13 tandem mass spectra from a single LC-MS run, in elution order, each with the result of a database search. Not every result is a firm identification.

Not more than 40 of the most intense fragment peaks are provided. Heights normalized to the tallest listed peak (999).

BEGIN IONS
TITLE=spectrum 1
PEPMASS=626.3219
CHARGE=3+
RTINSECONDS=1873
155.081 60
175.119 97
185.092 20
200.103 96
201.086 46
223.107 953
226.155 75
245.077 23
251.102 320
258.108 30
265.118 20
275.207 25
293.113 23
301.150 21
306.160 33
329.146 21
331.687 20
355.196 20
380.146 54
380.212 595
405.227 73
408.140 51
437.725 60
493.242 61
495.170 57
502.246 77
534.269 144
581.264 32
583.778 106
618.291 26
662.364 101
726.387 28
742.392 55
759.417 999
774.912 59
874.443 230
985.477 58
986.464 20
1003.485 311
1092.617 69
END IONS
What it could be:
1. AGAEPSGNTPAQHAAEIKK (85%)
Molecular formula: C79H129N25O28
Precursor mass error: -0.0 ppm
Bond coverage: 5 of 18
Assignments: b3 = 200.103; y2 = 275.207; a4 = 301.150; b4 = 329.146; y14^2 = 726.387; y15^2 = 774.912; y10 = 1092.617

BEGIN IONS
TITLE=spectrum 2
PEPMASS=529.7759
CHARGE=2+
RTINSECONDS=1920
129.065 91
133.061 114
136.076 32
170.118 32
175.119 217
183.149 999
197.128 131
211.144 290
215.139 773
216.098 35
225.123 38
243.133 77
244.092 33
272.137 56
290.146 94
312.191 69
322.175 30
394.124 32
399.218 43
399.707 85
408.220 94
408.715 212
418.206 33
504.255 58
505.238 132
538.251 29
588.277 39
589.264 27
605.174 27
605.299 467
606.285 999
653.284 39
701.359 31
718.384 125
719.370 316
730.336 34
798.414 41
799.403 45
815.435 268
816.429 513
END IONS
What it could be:
1. EIPITSQN[+0.9840]R (95%)
Molecular formula: C44H75N13O17
Precursor mass error: -3.0 ppm
Bond coverage: 7 of 8
Assignments: y1 = 175.119; internal IP-CO = 183.149; internal IP = 211.144; a2 = 215.139; internal SQ = 216.098; b2-H2O = 225.123; b2 = 243.133; internal QN[+0.9840] = 244.092; y2-H2O = 272.137; y2 = 290.146; a3 = 312.191; b3-H2O = 322.175; y7-H2O^2 = 399.707; y7^2 = 408.715; y3 = 418.206; y4 = 505.238; y5-H2O = 588.277; y5-NH3 = 589.264; y5 = 606.285; y6-H2O = 701.359; y6 = 719.370; y7-H2O = 798.414; y7-NH3 = 799.403; y7 = 816.429

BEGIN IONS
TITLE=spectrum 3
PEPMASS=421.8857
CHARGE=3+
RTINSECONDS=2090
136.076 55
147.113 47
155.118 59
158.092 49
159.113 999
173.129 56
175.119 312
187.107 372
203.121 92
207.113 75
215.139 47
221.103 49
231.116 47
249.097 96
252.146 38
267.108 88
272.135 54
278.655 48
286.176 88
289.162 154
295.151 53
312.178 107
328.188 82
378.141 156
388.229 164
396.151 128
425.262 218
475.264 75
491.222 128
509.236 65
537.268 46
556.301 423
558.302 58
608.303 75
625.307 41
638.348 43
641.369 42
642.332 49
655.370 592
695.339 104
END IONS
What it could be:
1. EHELLNAS[-18.0106]VNR (60%)
Assignments: y1-NH3 = 158.092; y1 = 175.119; b2-H2O = 249.097; b2 = 267.108; y2-NH3 = 272.135; y2 = 289.162; b3-H2O = 378.141; y3 = 388.229; b3 = 396.151; b4-H2O = 491.222; b4 = 509.236; y6-NH3 = 625.307; y6 = 642.332

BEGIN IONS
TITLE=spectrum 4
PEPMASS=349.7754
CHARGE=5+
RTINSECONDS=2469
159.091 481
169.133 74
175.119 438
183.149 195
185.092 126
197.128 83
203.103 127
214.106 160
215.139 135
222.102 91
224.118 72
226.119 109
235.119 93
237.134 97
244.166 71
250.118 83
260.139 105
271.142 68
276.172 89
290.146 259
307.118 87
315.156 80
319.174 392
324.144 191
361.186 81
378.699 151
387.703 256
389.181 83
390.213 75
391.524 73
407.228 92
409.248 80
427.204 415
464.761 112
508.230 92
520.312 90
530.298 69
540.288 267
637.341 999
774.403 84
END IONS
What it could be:
1. FKNYETWHPLHDR via the M+2 peak (99%)
Molecular formula: C81H111N23O21
Bond coverage: 8 of 12
Assignments: immonium W = 159.091; y1 = 175.119; y3^2 = 214.106; internal HP = 235.119; b2 = 276.172; y2 = 290.146; y5^2 = 319.174; internal WH = 324.144; y6-H2O^2 = 378.699; y6^2 = 387.703; b3 = 390.213; y3 = 427.204; y4 = 540.288; y5 = 637.341; y6 = 774.403

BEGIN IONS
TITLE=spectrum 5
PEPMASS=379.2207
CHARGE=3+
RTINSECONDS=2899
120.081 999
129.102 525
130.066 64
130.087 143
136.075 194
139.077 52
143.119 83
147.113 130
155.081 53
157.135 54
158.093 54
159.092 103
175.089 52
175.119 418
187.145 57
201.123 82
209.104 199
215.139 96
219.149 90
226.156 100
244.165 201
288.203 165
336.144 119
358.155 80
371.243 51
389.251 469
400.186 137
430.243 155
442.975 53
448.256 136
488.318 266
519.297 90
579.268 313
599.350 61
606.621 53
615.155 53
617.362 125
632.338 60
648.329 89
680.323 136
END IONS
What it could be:
1. KAFTAEVTLR (99%)
Molecular formula: C51H86N14O15
Precursor mass error: +0.5 ppm
Bond coverage: 6 of 9
Assignments: immonium F = 120.081; y1-NH3 = 158.093; y1 = 175.119; internal TL-CO = 187.145; internal VT = 201.123; internal TL = 215.139; y2 = 288.203; y3-H2O = 371.243; y3 = 389.251; b4-H2O = 430.243; b4 = 448.256; y4 = 488.318; b5 = 519.297; y5-H2O = 599.350; y5 = 617.362; b6 = 648.329

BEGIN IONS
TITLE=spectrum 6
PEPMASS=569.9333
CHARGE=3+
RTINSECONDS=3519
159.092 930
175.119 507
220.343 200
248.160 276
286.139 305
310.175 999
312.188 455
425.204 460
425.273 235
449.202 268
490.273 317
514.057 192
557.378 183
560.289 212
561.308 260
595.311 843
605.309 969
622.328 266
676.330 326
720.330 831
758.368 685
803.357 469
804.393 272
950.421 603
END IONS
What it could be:
1. RIGYDN[+0.9840]TEYGIDYK (85%)
Molecular formula: C76H110N18O27
Precursor mass error: -0.4 ppm
Bond coverage: 7 of 13
Assignments: internal GID = 286.139; y2 = 310.175; y3 = 425.204; internal IGYD = 449.202; b4 = 490.273; y5 = 595.311; b5 = 605.309; b6 = 720.330; y6 = 758.368; b7-H2O = 803.357; b8 = 950.421

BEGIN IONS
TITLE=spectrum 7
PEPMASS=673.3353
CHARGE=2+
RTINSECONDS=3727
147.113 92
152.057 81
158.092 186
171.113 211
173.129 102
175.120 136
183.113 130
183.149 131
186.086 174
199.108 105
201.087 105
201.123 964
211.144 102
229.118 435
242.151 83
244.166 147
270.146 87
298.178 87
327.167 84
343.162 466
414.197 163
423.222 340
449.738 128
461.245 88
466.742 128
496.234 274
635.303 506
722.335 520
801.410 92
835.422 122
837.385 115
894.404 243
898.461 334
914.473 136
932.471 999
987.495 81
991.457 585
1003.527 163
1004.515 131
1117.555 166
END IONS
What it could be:
1. DLNAPISPDYP[+15.9949]K (60%)
2. DLNAPISP[+15.9949]DYPK (5%)
Assignments for the first candidate: y1 = 147.113; internal NA-CO = 158.092; internal PI-CO = 183.149; internal NA = 186.086; a2 = 201.123; internal PI = 211.144; b2 = 229.118; y2-H2O = 242.151; internal PIS = 298.178; b3 = 343.162; b4 = 414.197; y3 = 423.222; y8^2 = 466.742; y5 = 635.303; y6 = 722.335; y7 = 835.422; y8-H2O = 914.473; y8 = 932.471; y10 = 1117.555

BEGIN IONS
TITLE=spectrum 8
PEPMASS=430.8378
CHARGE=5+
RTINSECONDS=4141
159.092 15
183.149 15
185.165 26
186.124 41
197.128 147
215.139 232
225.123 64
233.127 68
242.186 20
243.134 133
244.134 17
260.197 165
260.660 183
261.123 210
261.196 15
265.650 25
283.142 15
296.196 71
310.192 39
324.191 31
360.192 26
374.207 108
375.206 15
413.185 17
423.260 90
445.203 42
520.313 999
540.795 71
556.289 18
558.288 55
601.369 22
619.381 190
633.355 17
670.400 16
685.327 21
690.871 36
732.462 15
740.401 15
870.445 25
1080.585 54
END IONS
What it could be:
1. SGKGDIIVNGKPIK[+58.0055]EYFAR (20%)
2. SGKGDIIVNGK[+58.0055]PIKEYFAR (15%)
Assignments for the first candidate: b5 = 445.203; y4 = 556.289; b6 = 558.288; y5 = 685.327; y11^2 = 690.871; y12^2 = 740.401

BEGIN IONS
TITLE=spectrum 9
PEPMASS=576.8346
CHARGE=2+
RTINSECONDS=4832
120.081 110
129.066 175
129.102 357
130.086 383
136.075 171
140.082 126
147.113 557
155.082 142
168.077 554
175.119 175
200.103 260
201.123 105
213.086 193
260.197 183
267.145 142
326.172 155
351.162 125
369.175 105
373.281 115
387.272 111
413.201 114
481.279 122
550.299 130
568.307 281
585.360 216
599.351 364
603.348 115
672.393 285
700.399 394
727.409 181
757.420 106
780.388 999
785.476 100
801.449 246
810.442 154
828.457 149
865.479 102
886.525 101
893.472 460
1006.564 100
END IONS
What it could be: none found

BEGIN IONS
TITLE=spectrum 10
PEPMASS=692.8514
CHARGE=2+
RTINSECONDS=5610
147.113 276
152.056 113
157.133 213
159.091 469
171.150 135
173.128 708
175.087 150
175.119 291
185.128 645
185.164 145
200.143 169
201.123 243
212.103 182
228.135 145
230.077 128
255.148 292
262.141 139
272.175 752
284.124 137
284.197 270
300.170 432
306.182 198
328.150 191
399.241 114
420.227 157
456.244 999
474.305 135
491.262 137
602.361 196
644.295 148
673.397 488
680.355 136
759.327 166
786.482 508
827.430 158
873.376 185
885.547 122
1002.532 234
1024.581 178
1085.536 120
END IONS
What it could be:
1. WLVINN[+0.9840]GMPPDK (98%)
Molecular formula: C63H97N15O18S
Precursor mass error: +1.9 ppm
Bond coverage: 8 of 11
Assignments: y1 = 147.113; immonium W = 159.091; y2 = 262.141; a2 = 272.175; b2 = 300.170; b3 = 399.241; y4 = 456.244; y6 = 644.295; y7 = 759.327; y8 = 873.376; y10 = 1085.536

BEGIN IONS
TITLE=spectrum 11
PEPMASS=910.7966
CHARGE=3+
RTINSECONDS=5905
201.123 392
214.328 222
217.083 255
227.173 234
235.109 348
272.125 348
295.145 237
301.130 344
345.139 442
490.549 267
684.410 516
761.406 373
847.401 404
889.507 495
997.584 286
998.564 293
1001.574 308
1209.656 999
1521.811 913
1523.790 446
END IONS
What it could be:
1. TVSEQVGVDFFPSQPDQK[+57.0215]PVEIAR (40%)
Assignments: b2 = 201.123; internal SE = 217.083; internal GVD = 272.125; internal FF = 295.145; internal SEQ = 345.139; y6 = 684.410; y13^2 = 761.406; y8 = 997.584; y10 = 1209.656; y13 = 1521.811

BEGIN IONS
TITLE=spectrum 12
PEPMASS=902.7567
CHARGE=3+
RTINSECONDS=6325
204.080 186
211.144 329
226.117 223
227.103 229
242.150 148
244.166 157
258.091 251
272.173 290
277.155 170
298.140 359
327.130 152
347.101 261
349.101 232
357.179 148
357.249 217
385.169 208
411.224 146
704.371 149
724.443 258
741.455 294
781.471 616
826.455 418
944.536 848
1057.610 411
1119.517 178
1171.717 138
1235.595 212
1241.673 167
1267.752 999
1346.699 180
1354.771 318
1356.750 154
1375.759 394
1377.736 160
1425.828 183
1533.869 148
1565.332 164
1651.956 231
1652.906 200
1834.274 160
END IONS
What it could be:
1. GMC[+57.0215]ADEEFDPEASPLIYGPINKPR (90%)
Molecular formula: C118H180N30O39S2
Precursor mass error: +0.6 ppm
Bond coverage: 10 of 23
Assignments: internal PL = 211.144; internal PE = 227.103; y2 = 272.173; internal IY = 277.155; internal PEA = 298.140; internal C[+57.0215]AD = 347.101; b3 = 349.101; internal PEAS = 385.169; y6 = 724.443; y7 = 781.471; y15^2 = 826.455; y8 = 944.536; y9 = 1057.610; y11 = 1267.752; y12 = 1354.771; y13 = 1425.828

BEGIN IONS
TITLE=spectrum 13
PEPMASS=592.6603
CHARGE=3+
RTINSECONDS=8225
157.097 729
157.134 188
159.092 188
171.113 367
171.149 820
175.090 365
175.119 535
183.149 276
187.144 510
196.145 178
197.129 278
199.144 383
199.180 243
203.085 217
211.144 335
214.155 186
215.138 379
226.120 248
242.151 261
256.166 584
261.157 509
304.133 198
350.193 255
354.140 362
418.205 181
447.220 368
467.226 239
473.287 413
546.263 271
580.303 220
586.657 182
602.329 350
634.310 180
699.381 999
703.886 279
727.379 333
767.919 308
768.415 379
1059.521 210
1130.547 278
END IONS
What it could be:
1. QLQAVLDALSIEQLGR with a sodium ion in place of a proton (+21.982 Da) (unlocalised) (40%)
Assignments: y1 = 175.119; a2 = 214.155; b2 = 242.151; y4 = 473.287; p-H2O^3 = 586.657; y5 = 602.329; y13^2 = 703.886; y14^2 = 767.919; y14^2 M+1 = 768.415

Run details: Derived from Cupriavidus metallidurans CH34. Conditions of this sample: medium: Tris-buffered mineral salt medium with sodium gluconate. The digest was prepared with trypsin. Peptides were fragmented with HCD and the spectra were recorded on Orbitrap Exploris 480.